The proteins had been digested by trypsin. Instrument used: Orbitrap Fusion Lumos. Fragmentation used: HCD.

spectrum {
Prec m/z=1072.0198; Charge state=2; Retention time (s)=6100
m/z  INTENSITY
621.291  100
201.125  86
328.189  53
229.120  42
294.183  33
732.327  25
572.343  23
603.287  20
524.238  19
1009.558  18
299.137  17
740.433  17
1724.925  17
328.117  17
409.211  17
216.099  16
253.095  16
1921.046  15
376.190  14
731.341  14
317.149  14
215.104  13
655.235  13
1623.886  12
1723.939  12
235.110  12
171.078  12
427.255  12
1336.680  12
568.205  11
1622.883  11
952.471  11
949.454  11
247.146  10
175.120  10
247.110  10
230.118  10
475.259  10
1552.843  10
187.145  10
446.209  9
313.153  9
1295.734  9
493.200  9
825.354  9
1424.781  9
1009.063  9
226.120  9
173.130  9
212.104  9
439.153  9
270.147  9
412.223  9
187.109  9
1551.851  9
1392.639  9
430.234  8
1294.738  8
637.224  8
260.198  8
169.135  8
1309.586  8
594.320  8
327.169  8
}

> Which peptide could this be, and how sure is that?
{"VDLVFLM[+15.9949]DGSTSIQPN[+0.9840]DFK": "very high, 99%"}

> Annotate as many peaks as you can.
187.109 is a2 | 215.104 is b2 | 294.183 is y2 | 328.117 is int(PN[+0.9840]D) | 328.189 is b3 | 409.211 is y3 | 427.255 is b4 | 430.234 is int(TSIQ) | 475.259 is int(DLVF) | 524.238 is y4 | 603.287 is y5-H2O | 621.291 is y5 | 731.341 is y6-H2O | 732.327 is y6-NH3 | 1392.639 is y13-CH4SO

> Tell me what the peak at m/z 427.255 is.
The peak at m/z 427.255 is b4: the first 4 residues (VDLV), charge 1+.

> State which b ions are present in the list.
b2, b3 and b4.